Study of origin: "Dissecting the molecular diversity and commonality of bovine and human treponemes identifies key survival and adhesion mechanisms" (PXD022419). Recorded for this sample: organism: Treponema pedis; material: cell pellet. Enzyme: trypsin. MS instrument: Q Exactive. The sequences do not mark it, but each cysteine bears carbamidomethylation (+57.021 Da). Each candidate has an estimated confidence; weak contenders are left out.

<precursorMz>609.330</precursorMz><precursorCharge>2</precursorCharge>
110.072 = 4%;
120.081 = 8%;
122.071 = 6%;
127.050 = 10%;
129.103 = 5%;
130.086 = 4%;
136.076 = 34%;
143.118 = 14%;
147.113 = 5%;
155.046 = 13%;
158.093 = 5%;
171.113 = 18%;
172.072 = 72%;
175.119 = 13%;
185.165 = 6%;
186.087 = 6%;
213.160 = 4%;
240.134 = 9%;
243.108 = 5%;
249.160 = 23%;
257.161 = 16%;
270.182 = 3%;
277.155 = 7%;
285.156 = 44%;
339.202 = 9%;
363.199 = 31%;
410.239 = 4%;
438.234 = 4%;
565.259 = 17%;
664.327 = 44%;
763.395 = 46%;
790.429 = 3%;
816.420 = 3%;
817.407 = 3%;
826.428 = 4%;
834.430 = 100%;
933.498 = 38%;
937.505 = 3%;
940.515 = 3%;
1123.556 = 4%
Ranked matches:
* GNLVAVVSDSTR, 0.99
PTMs: none | Matched intensity: 76% | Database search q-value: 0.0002 | Order not shown by the fragments: G1-N2, S8-D9, S10-T11
Matched peaks: 143.118 int VA-CO | 155.046 b2-NH3 | 158.093 y1-NH3 | 171.113 int VA | 172.072 b2 | 175.119 y1 | 185.165 int LV-CO | 213.160 int LV | 257.161 a3 | 270.182 int VAV | 285.156 b3 | 363.199 y3 | 438.234 b5-NH3 | 565.259 y5 | 664.327 y6 | 763.395 y7 | 816.420 y8-H2O | 817.407 y8-NH3 | 834.430 y8 | 933.498 y9